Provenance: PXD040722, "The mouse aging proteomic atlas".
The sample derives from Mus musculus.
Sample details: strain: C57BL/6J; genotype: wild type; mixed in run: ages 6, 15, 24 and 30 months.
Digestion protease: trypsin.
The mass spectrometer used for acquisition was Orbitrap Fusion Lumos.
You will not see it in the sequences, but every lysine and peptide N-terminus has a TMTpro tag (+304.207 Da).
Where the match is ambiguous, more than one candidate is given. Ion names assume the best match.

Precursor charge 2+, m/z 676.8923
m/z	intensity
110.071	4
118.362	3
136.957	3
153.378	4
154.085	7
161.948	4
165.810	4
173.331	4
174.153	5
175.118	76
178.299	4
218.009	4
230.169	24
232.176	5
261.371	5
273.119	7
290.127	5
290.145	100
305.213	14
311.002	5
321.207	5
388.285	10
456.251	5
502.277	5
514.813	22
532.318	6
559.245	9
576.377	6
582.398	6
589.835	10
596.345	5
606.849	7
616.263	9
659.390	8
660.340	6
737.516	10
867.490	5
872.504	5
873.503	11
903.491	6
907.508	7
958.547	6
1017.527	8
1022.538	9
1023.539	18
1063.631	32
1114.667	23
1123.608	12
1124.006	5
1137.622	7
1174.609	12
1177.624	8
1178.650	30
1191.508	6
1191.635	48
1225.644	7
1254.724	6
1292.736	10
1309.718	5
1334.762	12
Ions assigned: y1 = 175.118 | y2 = 290.145 | y5 = 559.245 | y6 = 616.263 | b1 = 737.516 | b5 = 1063.631 | b5++ = 532.318 | b6 = 1178.650 | b6++ = 589.835 | y2-NH3 = 273.119 | whole tag = 305.213
Likeliest peptide: KGGPDDR 75%